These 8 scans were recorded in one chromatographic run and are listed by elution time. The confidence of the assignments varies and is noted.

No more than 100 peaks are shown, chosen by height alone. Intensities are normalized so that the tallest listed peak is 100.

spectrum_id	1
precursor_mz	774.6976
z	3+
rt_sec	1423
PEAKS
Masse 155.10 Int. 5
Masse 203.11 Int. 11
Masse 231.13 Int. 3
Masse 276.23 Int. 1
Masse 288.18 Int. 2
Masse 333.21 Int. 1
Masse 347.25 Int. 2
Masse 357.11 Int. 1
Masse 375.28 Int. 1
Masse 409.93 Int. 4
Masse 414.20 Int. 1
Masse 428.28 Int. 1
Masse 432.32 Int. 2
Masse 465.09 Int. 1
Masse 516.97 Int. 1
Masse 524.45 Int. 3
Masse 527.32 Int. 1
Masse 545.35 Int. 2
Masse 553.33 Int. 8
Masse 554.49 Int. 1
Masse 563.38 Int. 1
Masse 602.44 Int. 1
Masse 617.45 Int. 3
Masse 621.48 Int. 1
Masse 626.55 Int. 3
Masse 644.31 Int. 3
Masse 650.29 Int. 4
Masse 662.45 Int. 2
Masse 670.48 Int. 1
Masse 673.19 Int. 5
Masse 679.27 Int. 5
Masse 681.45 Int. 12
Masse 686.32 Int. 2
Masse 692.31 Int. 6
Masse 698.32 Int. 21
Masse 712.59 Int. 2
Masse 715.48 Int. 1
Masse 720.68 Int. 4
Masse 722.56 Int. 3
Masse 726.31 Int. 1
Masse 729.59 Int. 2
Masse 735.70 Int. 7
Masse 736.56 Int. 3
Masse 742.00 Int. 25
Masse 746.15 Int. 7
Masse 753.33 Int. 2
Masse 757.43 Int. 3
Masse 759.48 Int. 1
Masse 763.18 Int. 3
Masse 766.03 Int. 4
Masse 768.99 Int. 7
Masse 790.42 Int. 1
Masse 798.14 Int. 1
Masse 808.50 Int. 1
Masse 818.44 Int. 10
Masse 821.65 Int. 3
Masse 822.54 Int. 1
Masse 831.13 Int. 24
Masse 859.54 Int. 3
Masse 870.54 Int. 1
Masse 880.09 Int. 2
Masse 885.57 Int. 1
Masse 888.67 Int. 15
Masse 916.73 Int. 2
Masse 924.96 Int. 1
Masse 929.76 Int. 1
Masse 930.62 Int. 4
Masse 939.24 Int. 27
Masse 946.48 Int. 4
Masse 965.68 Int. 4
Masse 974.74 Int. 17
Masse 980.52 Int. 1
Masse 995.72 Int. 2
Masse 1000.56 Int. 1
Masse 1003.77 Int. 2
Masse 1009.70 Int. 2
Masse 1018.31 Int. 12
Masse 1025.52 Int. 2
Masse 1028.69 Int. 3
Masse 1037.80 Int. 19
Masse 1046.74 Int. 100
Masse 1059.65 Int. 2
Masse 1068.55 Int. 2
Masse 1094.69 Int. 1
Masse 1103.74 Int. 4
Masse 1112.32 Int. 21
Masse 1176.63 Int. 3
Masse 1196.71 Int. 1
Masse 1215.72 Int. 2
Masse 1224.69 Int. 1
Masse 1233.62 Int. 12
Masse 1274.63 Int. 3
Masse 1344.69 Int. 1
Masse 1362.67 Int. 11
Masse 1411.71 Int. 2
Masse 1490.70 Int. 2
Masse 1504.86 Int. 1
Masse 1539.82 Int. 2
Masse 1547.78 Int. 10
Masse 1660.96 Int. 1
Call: VMGSATDIGSEGD[+57.0215]VQHKGYGTR
Match confidence: favoured
Runners-up: VMGSATDIGSE[+57.0215]GDVQHKGYGTR - outside chance
Fragment ions (top candidate): 203.11 (a2), 231.13 (b2), 409.93 (y7++), 553.33 (y5), 554.49 (y5 isotope), 626.55 (y17+++), 650.29 (y18+++), 679.27 (y19+++), 681.45 (y6), 698.32 (y20+++), 742.00 (y21+++), 746.15 (y13++), 757.43 (b8-H2O), 768.99 (parent-H2O+++), 818.44 (y7), 821.65 (b16++), 831.13 (y15++), 888.67 (y16++), 939.24 (y17++), 946.48 (y8), 965.68 (y18-H2O++), 974.74 (y18++), 995.72 (b19++), 1018.31 (y19++), 1028.69 (y9-NH3), 1037.80 (y20-H2O++), 1046.74 (y20++), 1112.32 (y21++), 1274.63 (y11), 1490.70 (y13), 1547.78 (y14)

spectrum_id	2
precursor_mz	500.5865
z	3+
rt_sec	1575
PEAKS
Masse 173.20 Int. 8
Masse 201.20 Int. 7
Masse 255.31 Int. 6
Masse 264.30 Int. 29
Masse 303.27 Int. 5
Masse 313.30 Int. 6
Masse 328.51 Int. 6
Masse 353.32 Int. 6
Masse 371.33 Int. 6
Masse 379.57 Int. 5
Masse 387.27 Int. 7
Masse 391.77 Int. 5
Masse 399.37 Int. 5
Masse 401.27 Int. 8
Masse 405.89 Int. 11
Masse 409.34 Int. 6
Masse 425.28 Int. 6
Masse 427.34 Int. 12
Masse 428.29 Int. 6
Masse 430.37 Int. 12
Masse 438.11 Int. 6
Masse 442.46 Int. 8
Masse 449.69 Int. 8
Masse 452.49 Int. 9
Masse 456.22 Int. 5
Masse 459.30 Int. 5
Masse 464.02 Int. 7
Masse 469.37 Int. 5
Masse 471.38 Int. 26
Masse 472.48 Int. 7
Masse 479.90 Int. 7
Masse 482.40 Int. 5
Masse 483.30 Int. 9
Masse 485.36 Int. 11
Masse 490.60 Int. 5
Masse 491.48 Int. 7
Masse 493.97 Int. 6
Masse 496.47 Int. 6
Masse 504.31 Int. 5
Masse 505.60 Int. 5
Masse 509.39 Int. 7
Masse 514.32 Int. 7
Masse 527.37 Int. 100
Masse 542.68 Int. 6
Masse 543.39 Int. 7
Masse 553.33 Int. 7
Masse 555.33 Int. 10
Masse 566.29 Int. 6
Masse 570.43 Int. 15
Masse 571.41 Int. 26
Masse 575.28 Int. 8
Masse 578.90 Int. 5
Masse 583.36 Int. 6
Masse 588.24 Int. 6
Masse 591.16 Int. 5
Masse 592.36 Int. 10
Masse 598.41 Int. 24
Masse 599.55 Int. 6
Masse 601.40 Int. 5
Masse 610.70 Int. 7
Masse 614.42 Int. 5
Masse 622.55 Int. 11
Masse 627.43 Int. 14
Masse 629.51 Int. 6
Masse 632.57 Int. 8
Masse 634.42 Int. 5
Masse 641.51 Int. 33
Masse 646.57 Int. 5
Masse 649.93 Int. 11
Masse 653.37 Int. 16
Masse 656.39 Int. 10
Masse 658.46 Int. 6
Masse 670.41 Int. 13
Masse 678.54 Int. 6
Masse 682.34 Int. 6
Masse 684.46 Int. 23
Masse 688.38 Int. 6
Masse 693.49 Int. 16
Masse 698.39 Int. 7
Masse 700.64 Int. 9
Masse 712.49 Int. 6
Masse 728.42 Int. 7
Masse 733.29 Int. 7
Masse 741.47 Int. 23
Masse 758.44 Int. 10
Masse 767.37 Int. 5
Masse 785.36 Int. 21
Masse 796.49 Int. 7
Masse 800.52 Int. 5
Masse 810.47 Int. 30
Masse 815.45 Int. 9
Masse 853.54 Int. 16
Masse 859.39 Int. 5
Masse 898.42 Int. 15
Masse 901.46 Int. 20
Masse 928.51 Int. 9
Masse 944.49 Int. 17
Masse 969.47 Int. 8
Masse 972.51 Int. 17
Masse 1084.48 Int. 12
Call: ERDLGLGC[+57.0215]APGTPR at M+1
Match confidence: secure
Fragment ions: 264.30 (y5++), 401.27 (b3), 430.37 (y4), 442.46 (b8-H2O++), 509.39 (y5-H2O), 514.32 (b4), 527.37 (y5), 553.33 (b5-H2O), 571.41 (b5), 598.41 (y6), 599.55 (y6 isotope), 614.42 (b12++), 684.46 (b6), 741.47 (b7), 758.44 (y7), 815.45 (y8), 901.46 (b8), 928.51 (y9), 972.51 (b9)

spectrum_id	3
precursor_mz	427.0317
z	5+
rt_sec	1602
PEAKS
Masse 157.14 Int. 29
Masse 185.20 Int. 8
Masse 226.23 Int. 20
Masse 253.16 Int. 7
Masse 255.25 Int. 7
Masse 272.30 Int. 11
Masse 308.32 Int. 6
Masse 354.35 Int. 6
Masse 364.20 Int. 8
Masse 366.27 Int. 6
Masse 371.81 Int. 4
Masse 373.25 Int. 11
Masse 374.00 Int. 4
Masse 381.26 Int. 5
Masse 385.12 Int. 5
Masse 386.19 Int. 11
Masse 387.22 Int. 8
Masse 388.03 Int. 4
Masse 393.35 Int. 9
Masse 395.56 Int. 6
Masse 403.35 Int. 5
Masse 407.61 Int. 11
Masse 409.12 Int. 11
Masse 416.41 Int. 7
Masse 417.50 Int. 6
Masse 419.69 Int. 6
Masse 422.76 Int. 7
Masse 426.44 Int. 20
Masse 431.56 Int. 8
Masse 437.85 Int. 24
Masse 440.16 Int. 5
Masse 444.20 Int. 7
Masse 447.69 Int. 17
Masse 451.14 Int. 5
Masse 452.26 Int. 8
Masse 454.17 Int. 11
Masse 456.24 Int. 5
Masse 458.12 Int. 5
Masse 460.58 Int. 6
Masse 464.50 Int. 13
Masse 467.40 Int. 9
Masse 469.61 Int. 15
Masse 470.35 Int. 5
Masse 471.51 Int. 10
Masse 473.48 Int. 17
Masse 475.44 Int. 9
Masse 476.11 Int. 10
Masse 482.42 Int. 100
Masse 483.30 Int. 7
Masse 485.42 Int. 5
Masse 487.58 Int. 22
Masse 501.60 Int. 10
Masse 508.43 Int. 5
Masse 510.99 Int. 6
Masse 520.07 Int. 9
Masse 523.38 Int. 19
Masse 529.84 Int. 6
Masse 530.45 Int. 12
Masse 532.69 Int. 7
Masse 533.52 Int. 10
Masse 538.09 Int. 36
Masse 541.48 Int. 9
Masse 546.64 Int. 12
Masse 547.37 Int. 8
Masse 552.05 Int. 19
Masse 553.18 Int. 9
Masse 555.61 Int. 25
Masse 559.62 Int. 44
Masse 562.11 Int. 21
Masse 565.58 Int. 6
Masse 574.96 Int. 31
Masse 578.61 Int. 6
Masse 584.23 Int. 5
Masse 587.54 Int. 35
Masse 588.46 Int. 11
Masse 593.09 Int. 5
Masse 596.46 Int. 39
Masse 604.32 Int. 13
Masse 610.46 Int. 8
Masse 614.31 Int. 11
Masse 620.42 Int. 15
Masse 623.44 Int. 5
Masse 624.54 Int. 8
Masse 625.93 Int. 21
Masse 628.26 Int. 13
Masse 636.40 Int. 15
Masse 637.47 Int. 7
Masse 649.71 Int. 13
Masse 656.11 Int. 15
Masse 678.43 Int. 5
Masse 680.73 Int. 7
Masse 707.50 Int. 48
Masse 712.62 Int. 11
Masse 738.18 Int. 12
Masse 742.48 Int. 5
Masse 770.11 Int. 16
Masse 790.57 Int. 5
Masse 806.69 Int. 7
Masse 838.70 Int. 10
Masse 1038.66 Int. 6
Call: AIAAQHDLHATFM[+15.9949]PKPIPR at M+1
Match confidence: probable
Fragment ions: 157.14 (a2 or y1-H2O), 185.20 (b2), 255.25 (y2-NH3), 272.30 (y2), 437.85 (y11+++), 475.44 (b13+++ or y12+++), 482.42 (y4), 483.30 (y4 isotope), 501.60 (y8++), 552.05 (y9++), 559.62 (y14+++), 565.58 (b11++), 587.54 (y10++), 610.46 (y5), 625.93 (y16+++), 649.71 (y17+++), 656.11 (y11++), 707.50 (y6 or b7), 712.62 (b13++ or y12++), 770.11 (y13++), 838.70 (y14++)

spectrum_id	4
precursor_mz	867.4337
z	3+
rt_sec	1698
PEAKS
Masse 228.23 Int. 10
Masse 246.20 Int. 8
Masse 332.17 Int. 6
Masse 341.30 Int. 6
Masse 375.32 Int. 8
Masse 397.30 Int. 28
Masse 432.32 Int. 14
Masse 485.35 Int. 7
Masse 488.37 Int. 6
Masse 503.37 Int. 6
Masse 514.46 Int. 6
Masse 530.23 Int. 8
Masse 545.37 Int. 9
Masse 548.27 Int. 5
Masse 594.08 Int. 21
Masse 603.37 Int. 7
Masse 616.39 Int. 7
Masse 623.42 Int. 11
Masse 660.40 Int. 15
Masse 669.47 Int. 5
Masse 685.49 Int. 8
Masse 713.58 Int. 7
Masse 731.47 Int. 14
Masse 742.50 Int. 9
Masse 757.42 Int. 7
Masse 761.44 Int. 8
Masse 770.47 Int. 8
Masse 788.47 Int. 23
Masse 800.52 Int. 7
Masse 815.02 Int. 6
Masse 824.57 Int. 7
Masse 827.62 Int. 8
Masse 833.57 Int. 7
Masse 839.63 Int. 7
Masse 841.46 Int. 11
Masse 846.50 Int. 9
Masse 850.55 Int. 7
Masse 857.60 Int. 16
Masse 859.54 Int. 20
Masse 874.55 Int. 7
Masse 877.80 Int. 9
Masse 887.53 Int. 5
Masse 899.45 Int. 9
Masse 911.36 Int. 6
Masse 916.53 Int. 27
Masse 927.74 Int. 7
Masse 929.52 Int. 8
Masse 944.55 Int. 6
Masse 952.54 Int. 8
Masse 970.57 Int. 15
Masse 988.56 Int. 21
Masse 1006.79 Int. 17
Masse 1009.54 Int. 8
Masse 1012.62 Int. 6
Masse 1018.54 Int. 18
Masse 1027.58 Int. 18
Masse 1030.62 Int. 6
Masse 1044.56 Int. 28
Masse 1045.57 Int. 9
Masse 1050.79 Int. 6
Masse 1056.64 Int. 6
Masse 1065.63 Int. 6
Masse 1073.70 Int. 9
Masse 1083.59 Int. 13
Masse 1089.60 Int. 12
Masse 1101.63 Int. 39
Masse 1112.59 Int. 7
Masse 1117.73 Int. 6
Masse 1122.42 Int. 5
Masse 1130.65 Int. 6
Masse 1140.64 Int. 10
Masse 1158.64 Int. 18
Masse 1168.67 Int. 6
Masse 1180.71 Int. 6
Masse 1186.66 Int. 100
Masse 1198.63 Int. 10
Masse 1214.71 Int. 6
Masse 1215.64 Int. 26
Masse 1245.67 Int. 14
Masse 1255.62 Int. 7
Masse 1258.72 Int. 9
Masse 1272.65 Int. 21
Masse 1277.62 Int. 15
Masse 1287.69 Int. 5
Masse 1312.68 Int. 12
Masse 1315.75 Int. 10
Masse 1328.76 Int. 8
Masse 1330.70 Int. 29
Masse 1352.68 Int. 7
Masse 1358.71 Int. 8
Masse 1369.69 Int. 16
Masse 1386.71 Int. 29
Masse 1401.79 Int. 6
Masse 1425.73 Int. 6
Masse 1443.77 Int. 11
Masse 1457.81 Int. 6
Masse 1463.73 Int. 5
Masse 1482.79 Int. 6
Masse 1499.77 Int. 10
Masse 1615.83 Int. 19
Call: VNITKEDSTIINGNGQQQDIE[+57.0215]AR
Match confidence: outside chance
Runners-up: VNITKEDSTIINGNGQQQD[+57.0215]IEAR - outside chance
Fragment ions (top candidate): 228.23 (y2-H2O), 246.20 (y2), 432.32 (y3), 545.37 (y4), 660.40 (y5), 685.49 (b6), 788.47 (y6), 800.52 (b7), 857.60 (y15++), 859.54 (a8), 887.53 (b8), 899.45 (y7-NH3), 916.53 (y7), 970.57 (b9-H2O), 988.56 (b9), 1027.58 (y8-NH3), 1044.56 (y8), 1045.57 (y8 isotope), 1083.59 (b10-H2O or y9-H2O), 1101.63 (y9 or b10), 1198.63 (y10-NH3), 1214.71 (b11), 1215.64 (y10), 1255.62 (y11-NH3), 1272.65 (y11), 1328.76 (b12), 1369.69 (y12-NH3), 1386.71 (y12), 1499.77 (y13 or b14)

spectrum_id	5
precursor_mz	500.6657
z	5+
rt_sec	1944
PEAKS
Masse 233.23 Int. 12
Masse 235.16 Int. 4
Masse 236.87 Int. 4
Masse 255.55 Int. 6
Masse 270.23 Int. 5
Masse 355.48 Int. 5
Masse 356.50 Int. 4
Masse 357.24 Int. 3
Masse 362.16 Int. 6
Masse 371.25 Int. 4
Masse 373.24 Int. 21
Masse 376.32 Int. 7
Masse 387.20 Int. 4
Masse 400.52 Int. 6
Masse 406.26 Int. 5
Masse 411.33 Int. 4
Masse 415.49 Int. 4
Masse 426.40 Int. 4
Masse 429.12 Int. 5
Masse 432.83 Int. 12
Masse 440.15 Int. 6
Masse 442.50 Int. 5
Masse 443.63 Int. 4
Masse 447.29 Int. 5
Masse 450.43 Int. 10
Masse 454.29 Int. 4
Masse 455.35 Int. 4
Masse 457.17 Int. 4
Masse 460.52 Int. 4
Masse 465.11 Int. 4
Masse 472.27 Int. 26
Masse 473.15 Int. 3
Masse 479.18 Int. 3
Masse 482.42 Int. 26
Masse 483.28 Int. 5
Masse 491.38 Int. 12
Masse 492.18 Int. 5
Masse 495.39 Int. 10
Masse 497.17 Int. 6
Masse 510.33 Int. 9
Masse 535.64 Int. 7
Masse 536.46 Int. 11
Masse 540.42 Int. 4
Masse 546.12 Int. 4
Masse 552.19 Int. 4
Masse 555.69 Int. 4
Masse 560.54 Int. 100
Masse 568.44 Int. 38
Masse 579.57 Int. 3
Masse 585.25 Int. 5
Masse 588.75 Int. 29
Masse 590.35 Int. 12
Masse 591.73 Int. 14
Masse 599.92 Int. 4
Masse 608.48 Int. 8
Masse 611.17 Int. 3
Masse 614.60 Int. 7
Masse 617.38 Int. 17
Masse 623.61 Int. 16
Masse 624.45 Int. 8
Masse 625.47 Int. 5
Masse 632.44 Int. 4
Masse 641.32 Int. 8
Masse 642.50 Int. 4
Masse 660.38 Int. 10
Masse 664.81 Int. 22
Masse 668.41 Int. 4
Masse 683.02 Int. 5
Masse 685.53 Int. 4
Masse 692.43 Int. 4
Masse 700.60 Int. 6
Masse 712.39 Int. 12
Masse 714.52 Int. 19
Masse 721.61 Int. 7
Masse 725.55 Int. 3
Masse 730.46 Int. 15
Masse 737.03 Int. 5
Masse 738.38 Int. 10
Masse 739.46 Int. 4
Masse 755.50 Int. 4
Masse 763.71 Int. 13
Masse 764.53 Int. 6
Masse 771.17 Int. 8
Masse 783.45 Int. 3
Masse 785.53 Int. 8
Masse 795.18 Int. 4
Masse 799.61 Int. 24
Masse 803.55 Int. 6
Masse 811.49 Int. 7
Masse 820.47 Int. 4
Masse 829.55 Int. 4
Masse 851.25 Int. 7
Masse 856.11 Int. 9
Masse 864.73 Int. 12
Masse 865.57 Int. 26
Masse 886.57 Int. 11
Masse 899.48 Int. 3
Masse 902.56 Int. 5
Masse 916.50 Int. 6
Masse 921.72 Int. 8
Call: FIVGREFERDPELVVAMHPTR at M+1
Match confidence: secure
Fragment ions: 233.23 (a2), 373.24 (y3), 510.33 (y4), 641.32 (y5), 642.50 (y5 isotope), 664.81 (b11-H2O++), 712.39 (y6), 738.38 (b12++), 811.49 (y7)

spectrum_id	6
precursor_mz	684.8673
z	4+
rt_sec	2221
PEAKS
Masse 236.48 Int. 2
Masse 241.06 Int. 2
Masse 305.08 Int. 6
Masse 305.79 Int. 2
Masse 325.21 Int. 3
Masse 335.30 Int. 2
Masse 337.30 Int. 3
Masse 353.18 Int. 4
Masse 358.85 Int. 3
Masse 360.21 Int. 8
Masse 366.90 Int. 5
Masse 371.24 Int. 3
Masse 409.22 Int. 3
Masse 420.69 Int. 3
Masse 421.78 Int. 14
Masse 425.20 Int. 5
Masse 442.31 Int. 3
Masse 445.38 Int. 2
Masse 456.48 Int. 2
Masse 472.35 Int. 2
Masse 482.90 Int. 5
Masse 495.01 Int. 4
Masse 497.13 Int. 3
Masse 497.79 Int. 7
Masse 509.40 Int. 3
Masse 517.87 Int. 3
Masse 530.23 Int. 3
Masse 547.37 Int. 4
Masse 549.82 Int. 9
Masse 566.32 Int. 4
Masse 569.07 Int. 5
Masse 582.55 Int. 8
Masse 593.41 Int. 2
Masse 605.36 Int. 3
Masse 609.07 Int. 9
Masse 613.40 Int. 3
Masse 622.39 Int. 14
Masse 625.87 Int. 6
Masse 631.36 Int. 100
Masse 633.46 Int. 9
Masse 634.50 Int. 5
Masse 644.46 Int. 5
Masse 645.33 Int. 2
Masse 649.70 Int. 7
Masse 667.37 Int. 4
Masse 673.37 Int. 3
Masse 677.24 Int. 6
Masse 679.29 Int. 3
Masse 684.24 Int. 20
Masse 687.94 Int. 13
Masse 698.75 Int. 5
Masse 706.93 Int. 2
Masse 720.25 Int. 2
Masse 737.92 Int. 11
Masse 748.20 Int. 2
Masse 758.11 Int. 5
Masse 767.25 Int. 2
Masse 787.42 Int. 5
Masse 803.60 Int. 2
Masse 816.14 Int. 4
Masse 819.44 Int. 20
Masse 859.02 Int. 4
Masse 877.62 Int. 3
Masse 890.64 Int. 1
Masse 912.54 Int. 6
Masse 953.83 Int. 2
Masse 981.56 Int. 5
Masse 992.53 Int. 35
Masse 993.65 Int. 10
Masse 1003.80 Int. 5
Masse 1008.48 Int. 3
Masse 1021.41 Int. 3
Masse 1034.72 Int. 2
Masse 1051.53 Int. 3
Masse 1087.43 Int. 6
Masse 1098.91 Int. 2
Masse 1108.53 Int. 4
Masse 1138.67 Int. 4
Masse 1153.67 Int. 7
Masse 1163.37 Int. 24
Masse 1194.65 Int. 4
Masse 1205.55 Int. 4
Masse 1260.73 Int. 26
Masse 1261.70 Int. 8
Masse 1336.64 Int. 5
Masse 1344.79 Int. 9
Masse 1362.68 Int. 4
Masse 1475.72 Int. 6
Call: YREALPFDLGVTLPEGGTPLHTVPR at M+1
Match confidence: secure
Fragment ions: 371.24 (y3), 472.35 (y4), 609.07 (y5), 633.46 (b5), 737.92 (y14++), 819.44 (y7), 877.62 (b7), 992.53 (b8), 993.65 (b8 isotope), 1034.72 (y10), 1163.37 (y11), 1260.73 (y12), 1344.79 (b12-H2O), 1362.68 (b12), 1475.72 (b13)

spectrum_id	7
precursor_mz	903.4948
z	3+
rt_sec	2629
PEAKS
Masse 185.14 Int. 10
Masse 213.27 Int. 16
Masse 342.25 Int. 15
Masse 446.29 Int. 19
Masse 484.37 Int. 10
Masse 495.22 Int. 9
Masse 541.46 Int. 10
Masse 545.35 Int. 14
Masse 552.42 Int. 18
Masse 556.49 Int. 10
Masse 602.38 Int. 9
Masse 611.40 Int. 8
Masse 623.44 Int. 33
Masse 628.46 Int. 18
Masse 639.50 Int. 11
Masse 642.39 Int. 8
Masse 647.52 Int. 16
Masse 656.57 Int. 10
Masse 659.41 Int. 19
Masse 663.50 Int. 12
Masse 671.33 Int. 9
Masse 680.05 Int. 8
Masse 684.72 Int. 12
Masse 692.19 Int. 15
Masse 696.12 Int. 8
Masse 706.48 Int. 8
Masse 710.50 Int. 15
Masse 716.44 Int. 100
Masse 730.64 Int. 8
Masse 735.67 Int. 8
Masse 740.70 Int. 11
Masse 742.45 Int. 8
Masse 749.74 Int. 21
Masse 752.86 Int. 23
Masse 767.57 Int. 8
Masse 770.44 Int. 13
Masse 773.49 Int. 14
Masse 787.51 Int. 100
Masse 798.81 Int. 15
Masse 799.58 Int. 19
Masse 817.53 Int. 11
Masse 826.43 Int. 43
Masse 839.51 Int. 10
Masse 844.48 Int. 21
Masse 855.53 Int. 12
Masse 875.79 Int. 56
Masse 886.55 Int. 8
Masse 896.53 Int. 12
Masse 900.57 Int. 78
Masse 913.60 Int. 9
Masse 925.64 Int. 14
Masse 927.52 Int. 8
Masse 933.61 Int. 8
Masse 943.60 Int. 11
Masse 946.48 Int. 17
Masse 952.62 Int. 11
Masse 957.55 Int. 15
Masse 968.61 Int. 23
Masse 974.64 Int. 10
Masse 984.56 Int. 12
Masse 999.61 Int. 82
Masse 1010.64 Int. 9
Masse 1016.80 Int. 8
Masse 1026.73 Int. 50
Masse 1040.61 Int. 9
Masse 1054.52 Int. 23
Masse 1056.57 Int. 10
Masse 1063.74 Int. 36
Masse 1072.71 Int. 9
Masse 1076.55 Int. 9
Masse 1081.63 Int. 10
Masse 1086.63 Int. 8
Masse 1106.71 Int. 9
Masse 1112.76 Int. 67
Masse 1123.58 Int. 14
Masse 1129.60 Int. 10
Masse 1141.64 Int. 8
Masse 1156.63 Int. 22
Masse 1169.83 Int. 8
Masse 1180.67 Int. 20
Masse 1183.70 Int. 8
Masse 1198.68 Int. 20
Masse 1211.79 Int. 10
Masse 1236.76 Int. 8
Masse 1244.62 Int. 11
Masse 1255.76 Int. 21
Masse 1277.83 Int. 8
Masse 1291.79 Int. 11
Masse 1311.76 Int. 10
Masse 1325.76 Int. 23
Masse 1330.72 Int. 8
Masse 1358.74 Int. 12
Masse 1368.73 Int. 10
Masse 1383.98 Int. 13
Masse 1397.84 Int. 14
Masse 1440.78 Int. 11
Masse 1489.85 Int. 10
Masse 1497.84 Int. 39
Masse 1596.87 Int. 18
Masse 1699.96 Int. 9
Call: VLEPIASESGASIAD[+57.0215]VIVLAGNVGIEK
Match confidence: outside chance
Runners-up: VLEPIASE[+57.0215]SGASIADVIVLAGNVGIEK - outside chance
Fragment ions (top candidate): 185.14 (a2), 213.27 (b2), 342.25 (b3), 446.29 (y4), 545.35 (y5), 552.42 (b5), 623.44 (b6), 642.39 (y6-NH3), 659.41 (y6), 663.50 (b14++), 710.50 (b7), 716.44 (y7), 749.74 (b15++), 770.44 (y8-NH3), 787.51 (y8), 839.51 (b8), 855.53 (b17++), 900.57 (y9), 952.62 (b19-H2O++), 999.61 (y10), 1016.80 (b21-H2O++), 1054.52 (b11), 1112.76 (y11), 1123.58 (b12-H2O), 1141.64 (b12), 1211.79 (y12), 1325.76 (b14), 1383.98 (y13), 1497.84 (b15), 1596.87 (b16)

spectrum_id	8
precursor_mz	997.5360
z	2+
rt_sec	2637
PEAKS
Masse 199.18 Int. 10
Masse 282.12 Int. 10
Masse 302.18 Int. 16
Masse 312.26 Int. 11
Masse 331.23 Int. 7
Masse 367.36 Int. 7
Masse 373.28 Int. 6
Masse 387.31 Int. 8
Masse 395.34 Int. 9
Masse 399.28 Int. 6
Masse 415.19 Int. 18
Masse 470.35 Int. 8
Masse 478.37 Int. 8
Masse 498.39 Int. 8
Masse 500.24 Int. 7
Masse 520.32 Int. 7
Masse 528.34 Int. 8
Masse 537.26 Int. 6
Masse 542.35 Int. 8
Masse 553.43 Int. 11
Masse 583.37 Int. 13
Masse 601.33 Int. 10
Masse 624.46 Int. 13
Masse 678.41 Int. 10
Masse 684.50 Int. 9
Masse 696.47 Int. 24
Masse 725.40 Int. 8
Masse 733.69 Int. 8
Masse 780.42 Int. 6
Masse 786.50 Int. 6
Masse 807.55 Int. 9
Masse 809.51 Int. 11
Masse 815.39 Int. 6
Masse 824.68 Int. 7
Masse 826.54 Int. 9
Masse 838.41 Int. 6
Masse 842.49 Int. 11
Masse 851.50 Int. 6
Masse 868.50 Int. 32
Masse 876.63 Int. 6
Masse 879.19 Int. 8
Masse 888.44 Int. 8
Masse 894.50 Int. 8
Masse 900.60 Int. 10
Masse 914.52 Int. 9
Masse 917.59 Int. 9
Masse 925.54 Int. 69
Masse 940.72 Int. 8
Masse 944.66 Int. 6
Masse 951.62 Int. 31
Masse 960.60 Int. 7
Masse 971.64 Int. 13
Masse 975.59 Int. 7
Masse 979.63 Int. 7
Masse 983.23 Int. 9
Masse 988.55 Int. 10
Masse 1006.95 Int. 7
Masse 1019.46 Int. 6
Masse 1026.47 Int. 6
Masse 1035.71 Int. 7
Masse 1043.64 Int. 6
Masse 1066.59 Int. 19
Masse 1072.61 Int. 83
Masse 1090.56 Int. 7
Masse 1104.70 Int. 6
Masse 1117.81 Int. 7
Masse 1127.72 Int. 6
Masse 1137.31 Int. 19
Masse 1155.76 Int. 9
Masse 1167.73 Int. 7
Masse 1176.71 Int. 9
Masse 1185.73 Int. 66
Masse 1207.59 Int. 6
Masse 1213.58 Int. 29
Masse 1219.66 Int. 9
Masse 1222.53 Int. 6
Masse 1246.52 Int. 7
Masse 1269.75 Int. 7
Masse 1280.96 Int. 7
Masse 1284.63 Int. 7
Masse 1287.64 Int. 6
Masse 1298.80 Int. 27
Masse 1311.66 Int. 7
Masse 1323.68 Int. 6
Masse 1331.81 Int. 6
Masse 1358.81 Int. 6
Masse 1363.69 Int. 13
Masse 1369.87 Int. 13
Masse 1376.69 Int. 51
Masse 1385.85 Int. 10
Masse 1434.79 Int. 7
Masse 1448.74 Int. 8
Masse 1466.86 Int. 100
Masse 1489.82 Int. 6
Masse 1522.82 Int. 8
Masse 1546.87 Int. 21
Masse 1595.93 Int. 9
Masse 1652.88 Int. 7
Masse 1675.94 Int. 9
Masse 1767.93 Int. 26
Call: IIN[+0.9840]GEPALLFGPFAGFTTK
Match confidence: secure
Fragment ions: 199.18 (a2), 331.23 (y3-H2O), 399.28 (b4), 478.37 (y4-H2O), 528.34 (b5), 553.43 (y5), 624.46 (y6), 678.41 (b7-H2O), 696.47 (b7), 809.51 (b8), 851.50 (y8-NH3), 868.50 (y8), 925.54 (y9), 988.55 (parent-H2O++), 1072.61 (y10), 1167.73 (y11-H2O), 1185.73 (y11), 1298.80 (y12), 1369.87 (y13), 1466.86 (y14), 1595.93 (y15), 1652.88 (y16), 1767.93 (y17)

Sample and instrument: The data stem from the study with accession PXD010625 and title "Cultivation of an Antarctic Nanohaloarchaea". Sample details: run type: fraction series; organism: Candidatus Nanohaloarchaeum antarcticus with Halorubrum lacusprofundi (enrichment co-culture); material: cells (whole cell protein extract); extract: SDS-PAGE gel slice, in-gel trypsin digest; fraction: gel slice 52-95 kDa. The protease used was trypsin. The instrument in this experiment was Orbitrap Fusion Lumos. Fragment m/z values are accurate only to about 0.5.